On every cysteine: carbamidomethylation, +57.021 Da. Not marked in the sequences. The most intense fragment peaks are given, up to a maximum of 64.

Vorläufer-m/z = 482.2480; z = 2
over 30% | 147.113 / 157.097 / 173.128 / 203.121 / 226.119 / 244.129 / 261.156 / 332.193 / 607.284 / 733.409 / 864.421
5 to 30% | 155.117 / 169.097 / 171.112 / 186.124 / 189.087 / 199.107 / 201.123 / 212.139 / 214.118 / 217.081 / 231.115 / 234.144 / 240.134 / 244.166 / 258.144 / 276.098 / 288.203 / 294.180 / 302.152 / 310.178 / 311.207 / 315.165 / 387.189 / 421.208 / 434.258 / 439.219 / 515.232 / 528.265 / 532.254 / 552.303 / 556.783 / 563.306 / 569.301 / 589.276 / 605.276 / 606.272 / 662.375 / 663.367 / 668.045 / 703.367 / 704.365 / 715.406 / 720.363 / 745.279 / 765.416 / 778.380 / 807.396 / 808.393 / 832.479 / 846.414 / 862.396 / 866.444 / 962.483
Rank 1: VGSLGW[+31.9898]ANK (0.90)
Mods: dioxidation on W6
Calculated monoisotopic mass: 962.4821 Da
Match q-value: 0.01
Protein match: Outer membrane porin C (ompC, Q8XE41)
Residues: 264-272
Order taken from the database: G5-W6
Peak assignments:
ion	m/z
y8	864.42
y5	607.28
b2	157.10
b3-18	226.12
b3	244.13
y1	147.11
y3	332.19
y2	261.16
y6	720.36
y8-18	846.41
y3-17	315.17
y7	807.40
int(GSL-18)	240.13
y4-18	532.25
int(GSL)	258.14

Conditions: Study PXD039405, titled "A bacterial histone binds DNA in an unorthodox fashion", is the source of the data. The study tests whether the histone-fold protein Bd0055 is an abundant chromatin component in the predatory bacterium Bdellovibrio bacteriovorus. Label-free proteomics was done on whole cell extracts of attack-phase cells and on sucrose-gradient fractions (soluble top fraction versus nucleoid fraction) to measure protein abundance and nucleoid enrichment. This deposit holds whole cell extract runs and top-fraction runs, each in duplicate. Enzymatic digestion was performed using trypsin. MS/MS fragmentation: HCD.